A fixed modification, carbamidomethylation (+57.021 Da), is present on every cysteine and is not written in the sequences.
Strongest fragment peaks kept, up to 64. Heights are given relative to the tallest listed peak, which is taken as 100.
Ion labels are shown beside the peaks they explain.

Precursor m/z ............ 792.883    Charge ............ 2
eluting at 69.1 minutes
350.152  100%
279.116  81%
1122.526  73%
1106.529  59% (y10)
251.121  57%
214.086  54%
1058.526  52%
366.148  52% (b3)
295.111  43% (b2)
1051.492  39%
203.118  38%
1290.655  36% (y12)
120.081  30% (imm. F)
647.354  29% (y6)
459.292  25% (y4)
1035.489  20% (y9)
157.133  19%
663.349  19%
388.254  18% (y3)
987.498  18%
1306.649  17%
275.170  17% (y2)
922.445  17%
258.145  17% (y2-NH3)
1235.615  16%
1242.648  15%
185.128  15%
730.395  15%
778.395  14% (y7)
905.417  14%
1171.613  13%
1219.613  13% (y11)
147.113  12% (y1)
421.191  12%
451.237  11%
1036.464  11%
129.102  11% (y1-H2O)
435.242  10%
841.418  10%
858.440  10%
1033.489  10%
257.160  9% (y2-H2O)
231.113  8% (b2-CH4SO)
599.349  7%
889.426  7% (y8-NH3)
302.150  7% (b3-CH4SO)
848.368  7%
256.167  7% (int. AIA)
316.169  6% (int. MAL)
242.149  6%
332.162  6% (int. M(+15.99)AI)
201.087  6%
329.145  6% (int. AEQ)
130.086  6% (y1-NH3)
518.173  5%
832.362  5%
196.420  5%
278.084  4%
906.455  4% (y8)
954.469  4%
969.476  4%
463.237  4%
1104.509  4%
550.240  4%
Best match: FM(+15.99)AIAEQMGMALQK (about even, 50%); or FMAIAEQM(+15.99)GMALQK (less likely, 30%); or FMAIAEQMGM(+15.99)ALQK (less likely, 20%)
Too few site-determining ions to place the modification firmly.
From protein: 5-oxoprolinase (SMACR_03136, A0A8S8ZXX1)
Species: Sordaria macrospora
Observed mass: 1583.751 Da

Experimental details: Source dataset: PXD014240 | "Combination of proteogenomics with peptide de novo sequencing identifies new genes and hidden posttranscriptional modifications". This sample is of Sordaria macrospora origin. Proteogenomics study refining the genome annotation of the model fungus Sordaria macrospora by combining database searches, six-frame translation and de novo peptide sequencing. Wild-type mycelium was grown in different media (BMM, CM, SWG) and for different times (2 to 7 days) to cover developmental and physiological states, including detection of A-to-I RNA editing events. Recorded for this sample: strain: R19027 (wild type); genotype: wild type; genome: PRJNA391581; material: mycelium; time: 7 days; medium: BMM liquid medium; method: trypsin digestion, pH 8. Protein cleavage by trypsin.